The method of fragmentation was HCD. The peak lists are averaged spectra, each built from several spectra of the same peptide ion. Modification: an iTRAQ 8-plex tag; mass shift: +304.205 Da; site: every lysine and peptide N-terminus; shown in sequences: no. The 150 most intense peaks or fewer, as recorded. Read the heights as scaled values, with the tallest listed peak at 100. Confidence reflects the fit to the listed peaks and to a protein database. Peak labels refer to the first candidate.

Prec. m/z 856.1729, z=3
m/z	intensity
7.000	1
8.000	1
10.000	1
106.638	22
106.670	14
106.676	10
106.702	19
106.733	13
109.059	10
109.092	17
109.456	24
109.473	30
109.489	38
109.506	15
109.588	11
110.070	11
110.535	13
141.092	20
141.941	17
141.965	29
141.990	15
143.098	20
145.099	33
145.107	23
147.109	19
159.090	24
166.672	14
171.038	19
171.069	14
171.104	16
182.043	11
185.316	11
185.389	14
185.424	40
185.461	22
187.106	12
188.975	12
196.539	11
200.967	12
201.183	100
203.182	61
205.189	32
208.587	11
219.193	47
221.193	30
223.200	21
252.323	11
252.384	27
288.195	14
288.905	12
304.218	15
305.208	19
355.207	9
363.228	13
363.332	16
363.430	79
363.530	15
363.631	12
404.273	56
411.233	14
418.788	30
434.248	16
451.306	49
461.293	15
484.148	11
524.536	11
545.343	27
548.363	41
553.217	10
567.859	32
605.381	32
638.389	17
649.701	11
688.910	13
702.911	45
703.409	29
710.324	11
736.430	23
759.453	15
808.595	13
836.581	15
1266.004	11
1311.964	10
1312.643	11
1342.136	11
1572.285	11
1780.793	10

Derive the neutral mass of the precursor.
Neutral mass = 3 × (m/z − 1.00728) = 2565.497 Da.

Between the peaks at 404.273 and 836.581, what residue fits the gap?
The difference is 432.308, which corresponds to lysine (K) with an iTRAQ 8-plex tag, residue mass 432.300.

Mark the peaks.
y1 451.31, y2 548.36, y3 605.38, y4 736.43, b1 404.27, b2 836.58, b2^2 418.79, b7^2 638.39, b8^2 702.91, b9^2 759.45, b5-H2O^2 545.34, a2 808.60, whole tag 305.21, b8^2 M+1 703.41

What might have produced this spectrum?
VKPSSPAELEALMGPK - 99%

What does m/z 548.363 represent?
The peak at m/z 548.363 is the ion y2, which here means the last 2 residues (PK), charge 1+.